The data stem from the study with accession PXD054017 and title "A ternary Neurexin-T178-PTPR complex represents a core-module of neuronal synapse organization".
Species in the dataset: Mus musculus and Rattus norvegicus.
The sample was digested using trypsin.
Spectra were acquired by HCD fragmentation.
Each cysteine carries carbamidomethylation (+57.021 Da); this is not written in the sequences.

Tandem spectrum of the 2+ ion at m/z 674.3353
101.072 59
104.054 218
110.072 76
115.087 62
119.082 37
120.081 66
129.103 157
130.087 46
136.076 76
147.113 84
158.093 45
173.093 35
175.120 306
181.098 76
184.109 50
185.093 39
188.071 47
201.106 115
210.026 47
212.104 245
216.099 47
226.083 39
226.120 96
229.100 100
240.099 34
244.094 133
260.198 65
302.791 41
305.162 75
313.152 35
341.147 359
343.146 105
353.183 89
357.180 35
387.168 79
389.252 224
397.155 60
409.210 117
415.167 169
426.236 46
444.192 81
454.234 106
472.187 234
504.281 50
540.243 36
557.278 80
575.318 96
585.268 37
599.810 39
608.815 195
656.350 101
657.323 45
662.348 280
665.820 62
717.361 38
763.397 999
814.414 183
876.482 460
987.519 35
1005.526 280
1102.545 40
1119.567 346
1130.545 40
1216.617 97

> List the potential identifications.
* MPNEITSADTIR, 0.99

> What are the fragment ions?
175.12 -> y1 | 389.25 -> y3 | 504.28 -> y4 | 575.32 -> y5 | 662.35 -> y6 | 763.40 -> y7 | 876.48 -> y8 | 1005.53 -> y9 | 1119.57 -> y10 | 1216.62 -> y11 | 608.82 -> y11++ | 229.10 -> b2 | 343.15 -> b3 | 472.19 -> b4 | 585.27 -> b5 | 158.09 -> y1-NH3 | 987.52 -> y9-H2O | 1102.55 -> y10-NH3 | 599.81 -> y11-H2O++ | 201.11 -> a2 | 444.19 -> a4 | 557.28 -> a5 | 665.82 -> precursor-NH3++ | 184.11 -> internal-PN-CO | 212.10 -> internal-PN | 216.10 -> internal-NE-CO | 226.08 -> internal-NE-H2O | 244.09 -> internal-NE | 341.15 -> internal-PNE | 357.18 -> internal-NEI | 454.23 -> internal-PNEI | 104.05 -> M immonium

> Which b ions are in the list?
b2, b3, b4 and b5.

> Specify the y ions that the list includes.
y1, y3, y4, y5, y6, y7, y8, y9, y10 and y11.

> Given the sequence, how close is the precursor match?
m/z calculated: 674.3323. Resulting error: +4.5 ppm.

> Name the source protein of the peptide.
Enhancer trap locus 4 (Etl4, A0A8I6GEH8, Rattus norvegicus), residues 252 to 263 (not unique: other genes encoding it, 1).